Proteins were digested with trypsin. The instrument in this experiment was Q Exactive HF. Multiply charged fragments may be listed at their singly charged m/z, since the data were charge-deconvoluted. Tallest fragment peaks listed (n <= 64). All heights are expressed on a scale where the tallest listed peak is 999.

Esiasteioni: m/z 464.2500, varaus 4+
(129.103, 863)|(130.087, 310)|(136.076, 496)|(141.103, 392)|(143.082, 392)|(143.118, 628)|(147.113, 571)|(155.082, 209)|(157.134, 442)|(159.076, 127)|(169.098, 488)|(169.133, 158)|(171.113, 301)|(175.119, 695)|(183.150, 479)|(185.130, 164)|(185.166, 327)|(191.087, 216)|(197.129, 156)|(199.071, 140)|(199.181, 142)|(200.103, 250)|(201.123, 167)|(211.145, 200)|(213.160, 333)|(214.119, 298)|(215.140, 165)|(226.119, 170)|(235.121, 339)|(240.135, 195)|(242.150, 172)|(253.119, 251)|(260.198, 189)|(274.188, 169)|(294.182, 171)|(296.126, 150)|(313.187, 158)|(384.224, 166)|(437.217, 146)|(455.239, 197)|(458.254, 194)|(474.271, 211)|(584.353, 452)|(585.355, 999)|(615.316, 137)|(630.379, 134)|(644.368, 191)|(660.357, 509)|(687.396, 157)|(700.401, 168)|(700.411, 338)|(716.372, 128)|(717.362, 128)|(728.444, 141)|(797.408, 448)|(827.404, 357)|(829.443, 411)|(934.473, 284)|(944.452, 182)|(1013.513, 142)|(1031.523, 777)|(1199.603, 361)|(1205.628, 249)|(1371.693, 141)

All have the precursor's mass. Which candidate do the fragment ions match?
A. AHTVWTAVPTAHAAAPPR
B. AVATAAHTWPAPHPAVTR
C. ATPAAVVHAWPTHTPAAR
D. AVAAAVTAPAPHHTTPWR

D
Count of matched b and y ions: 1 for A, 4 for B, 1 for C and 12 for D.

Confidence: 0.99
Matched peaks: 143.118 = a2, 171.113 = b2, 175.119 = y1, 214.119 = internal-AAA, 240.135 = internal-APA, 242.150 = b3, 313.187 = b4, 384.224 = b5, 437.217 = internal-HTTP, 458.254 = y3, 660.357 = y5, 797.408 = y6, 934.473 = y7, 1013.513 = y8-18, 1031.523 = y8, 1199.603 = y10, 1371.693 = y12